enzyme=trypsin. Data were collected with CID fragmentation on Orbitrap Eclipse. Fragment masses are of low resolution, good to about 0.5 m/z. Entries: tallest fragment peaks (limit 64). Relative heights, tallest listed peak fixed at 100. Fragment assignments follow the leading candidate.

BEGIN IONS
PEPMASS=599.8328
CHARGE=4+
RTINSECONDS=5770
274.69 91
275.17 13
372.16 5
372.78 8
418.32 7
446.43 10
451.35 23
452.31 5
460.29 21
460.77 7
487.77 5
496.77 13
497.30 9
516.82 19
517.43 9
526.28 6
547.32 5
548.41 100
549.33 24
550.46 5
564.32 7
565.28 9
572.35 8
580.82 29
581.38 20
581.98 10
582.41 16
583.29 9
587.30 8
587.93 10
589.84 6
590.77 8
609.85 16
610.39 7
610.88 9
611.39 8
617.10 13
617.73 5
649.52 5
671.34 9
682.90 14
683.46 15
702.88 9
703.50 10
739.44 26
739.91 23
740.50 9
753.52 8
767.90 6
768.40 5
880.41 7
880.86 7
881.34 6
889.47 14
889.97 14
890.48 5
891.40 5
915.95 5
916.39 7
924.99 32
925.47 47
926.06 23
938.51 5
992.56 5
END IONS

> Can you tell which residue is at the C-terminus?
Lysine, written K.

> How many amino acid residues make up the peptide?
The peptide has 17 residues.

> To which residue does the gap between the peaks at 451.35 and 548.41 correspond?
Observed difference: 97.06. Matching residue: proline (P). Residue mass: 97.05.

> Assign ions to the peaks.
mz,ion
548.41,y2
274.69,y2++
925.47,b15++
580.82,b8-H2O++
739.44,b10++
549.33,y2 isotope
451.35,y1
460.29,y7++
516.82,y8++
609.85,y9++
682.90,b9++
889.47,b14++
702.88,y10++
753.52,y11++
418.32,b1
767.90,b11++
589.84,b8++
992.56,b7
452.31,y1 isotope
649.52,b4

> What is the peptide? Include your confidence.
[+304.2071]-ISGSLETWWIGGEGAPK[+304.2071]
Match confidence: 99%

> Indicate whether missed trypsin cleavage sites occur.
No missed cleavages.

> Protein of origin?
Uncharacterized protein (KY5_0722c, A0A291Q1W8), residues 326 to 342.

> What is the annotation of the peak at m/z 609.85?
The signal at m/z 609.85 is annotated y9++: the last 9 residues (WIGGEGAPK), charge 2+.

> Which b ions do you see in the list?
b1, b4, b7, b8, b9, b10, b11, b14 and b15.